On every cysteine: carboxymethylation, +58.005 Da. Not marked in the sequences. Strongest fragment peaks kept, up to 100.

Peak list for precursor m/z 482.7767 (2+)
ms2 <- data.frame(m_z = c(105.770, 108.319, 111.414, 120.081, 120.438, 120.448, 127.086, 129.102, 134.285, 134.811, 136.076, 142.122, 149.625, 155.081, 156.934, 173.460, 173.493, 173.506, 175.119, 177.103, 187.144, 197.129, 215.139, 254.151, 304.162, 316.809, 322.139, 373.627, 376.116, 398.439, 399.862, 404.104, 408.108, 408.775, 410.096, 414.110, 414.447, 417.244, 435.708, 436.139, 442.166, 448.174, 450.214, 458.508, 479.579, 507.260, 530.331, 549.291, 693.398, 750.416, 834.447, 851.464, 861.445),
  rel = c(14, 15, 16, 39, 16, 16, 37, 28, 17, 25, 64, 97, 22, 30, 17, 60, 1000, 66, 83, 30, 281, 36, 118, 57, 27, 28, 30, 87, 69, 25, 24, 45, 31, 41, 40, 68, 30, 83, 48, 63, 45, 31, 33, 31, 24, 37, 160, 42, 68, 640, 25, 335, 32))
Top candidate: ITGYIIER (uncertain) or ITGYLIER (uncertain)
I/L variants: identical fragment masses.
Interpreted peaks for the first candidate: y1 +R = 175.12; y2 +E = 304.16; y3 +I = 417.24; y4 +I = 530.33; y5 +Y = 693.40; y6 +G = 750.42; y7 +T = 851.46; b2 +IT = 215.14; y7-NH3 = 834.45; b2-H2O = 197.13; b3-H2O = 254.15; a2 = 187.14; int. TGY = 322.14; immonium Y = 136.08

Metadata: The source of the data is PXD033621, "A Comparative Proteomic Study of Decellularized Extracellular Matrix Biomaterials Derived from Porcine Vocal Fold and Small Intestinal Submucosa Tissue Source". The sample originates from Sus scrofa. The sample: material: vocal fold; treatment: native (not decellularized). Protein cleavage by trypsin. Tandem mass spectra were obtained on Orbitrap Fusion.